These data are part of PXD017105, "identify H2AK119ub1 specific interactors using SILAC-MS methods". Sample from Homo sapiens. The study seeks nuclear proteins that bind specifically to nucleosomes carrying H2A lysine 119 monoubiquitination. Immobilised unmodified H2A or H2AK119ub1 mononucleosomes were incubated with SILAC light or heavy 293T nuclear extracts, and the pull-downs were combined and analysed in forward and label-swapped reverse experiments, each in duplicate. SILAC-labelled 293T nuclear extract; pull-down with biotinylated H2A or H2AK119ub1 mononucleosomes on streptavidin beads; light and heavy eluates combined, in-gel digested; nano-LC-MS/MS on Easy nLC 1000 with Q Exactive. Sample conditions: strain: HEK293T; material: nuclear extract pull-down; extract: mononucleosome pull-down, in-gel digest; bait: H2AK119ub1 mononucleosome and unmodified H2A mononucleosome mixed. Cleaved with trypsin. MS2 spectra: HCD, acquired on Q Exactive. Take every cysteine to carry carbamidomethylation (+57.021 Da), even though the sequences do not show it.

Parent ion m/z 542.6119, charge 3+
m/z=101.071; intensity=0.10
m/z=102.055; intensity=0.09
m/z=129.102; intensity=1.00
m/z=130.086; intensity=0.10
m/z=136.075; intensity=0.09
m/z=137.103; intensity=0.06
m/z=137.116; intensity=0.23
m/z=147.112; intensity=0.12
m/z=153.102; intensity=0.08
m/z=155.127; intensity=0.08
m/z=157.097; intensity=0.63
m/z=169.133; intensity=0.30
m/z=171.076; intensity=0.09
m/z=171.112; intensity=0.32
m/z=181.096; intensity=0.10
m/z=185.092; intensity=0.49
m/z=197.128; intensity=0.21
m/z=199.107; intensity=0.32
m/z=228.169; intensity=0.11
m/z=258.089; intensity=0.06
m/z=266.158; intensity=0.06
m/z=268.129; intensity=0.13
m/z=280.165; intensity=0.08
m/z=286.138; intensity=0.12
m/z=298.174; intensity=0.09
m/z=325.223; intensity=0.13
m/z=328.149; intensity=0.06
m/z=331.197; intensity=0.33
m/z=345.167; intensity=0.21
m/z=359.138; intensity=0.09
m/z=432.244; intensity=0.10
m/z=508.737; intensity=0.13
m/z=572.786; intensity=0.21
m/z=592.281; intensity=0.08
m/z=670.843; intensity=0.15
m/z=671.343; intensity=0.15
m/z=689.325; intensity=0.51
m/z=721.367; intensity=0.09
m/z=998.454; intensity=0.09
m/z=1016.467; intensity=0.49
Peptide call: SPTPVKPTEPCTPSK
How sure: 0.99
PTMs: only the fixed ones | Molecular formula: C70H116N18O24S | Precursor error: +0.5 ppm | Intensity explained: 89% | Bond coverage: 8 of 14 | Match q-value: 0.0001 | Measured neutral mass: 1624.814 Da
Fragment assignments:
m/z=101.071; intensity=0.10; label=unassigned
m/z=102.055; intensity=0.09; label=imm. E
m/z=129.102; intensity=1.00; label=y(1)-H2O
m/z=130.086; intensity=0.10; label=y(1)-NH3
m/z=136.075; intensity=0.09; label=unassigned
m/z=137.103; intensity=0.06; label=unassigned
m/z=137.116; intensity=0.23; label=unassigned
m/z=147.112; intensity=0.12; label=y(1)
m/z=153.102; intensity=0.08; label=unassigned
m/z=155.127; intensity=0.08; label=unassigned
m/z=157.097; intensity=0.63; label=a(2)
m/z=169.133; intensity=0.30; label=internal-PV-CO
m/z=171.076; intensity=0.09; label=unassigned
m/z=171.112; intensity=0.32; label=internal-PT-CO
m/z=181.096; intensity=0.10; label=internal-PT-H2O
m/z=185.092; intensity=0.49; label=b(2)
m/z=197.128; intensity=0.21; label=internal-PV
m/z=199.107; intensity=0.32; label=internal-PT
m/z=228.169; intensity=0.11; label=internal-VK
m/z=258.089; intensity=0.06; label=internal-PC
m/z=266.158; intensity=0.06; label=unassigned
m/z=268.129; intensity=0.13; label=b(3)-H2O
m/z=280.165; intensity=0.08; label=internal-TPV-H2O
m/z=286.138; intensity=0.12; label=b(3)
m/z=298.174; intensity=0.09; label=internal-TPV
m/z=325.223; intensity=0.13; label=internal-PVK
m/z=328.149; intensity=0.06; label=internal-PTE
m/z=331.197; intensity=0.33; label=y(3)
m/z=345.167; intensity=0.21; label=y(6)^2+
m/z=359.138; intensity=0.09; label=internal-PCT
m/z=432.244; intensity=0.10; label=y(4)
m/z=508.737; intensity=0.13; label=y(9)^2+
m/z=572.786; intensity=0.21; label=y(10)^2+
m/z=592.281; intensity=0.08; label=unassigned
m/z=670.843; intensity=0.15; label=y(12)^2+
m/z=671.343; intensity=0.15; label=y(12)^2+ isotope
m/z=689.325; intensity=0.51; label=y(6)
m/z=721.367; intensity=0.09; label=y(13)^2+
m/z=998.454; intensity=0.09; label=y(9)-H2O
m/z=1016.467; intensity=0.49; label=y(9)